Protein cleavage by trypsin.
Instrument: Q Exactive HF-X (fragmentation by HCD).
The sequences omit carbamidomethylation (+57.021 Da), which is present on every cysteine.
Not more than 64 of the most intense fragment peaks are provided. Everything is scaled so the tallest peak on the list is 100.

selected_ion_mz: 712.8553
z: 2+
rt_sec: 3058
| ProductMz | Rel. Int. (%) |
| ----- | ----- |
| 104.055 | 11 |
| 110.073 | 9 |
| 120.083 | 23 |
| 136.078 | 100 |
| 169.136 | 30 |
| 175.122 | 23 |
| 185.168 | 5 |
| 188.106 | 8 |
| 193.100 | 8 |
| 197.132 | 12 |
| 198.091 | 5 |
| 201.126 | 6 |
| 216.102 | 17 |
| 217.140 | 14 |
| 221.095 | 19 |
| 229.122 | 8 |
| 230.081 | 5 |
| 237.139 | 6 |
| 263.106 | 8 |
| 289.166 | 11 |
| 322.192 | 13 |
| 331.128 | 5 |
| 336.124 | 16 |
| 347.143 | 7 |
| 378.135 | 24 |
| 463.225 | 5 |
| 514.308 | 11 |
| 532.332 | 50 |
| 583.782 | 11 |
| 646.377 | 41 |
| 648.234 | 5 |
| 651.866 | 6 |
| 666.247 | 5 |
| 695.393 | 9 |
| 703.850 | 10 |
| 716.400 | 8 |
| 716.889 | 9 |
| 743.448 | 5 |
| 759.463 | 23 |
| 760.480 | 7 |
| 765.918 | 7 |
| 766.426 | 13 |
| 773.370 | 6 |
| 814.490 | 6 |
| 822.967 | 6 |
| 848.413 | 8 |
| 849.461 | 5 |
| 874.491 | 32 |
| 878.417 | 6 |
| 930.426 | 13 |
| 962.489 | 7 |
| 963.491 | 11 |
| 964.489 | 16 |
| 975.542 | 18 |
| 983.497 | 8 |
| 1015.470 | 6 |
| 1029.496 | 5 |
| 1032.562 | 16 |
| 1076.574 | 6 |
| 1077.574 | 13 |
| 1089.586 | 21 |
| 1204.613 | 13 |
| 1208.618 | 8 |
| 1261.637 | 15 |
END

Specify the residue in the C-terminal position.
That is arginine (R).

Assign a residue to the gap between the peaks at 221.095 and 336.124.
The observed gap, 115.029, agrees with the residue mass of aspartate (D), 115.027.

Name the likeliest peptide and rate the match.
YGDGGTDINPLFR
Confidence in the match: firm, 99%

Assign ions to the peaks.
imm. F	120.08
imm. Y	136.08
y(1)	175.12
a(2)	193.10
GGT-H2O internal	198.09
DI-CO internal	201.13
GGT internal	216.10
b(2)	221.10
DI internal	229.12
GDG internal	230.08
y(2)	322.19
DGGT internal	331.13
b(3)	336.12
y(4)	532.33
y(5)	646.38
b(7)-H2O	648.23
b(7)	666.25
parent-H2O^2	703.85
y(6)	759.46
y(7)	874.49
y(8)	975.54
y(9)	1032.56
y(10)	1089.59
y(11)	1204.61
y(12)	1261.64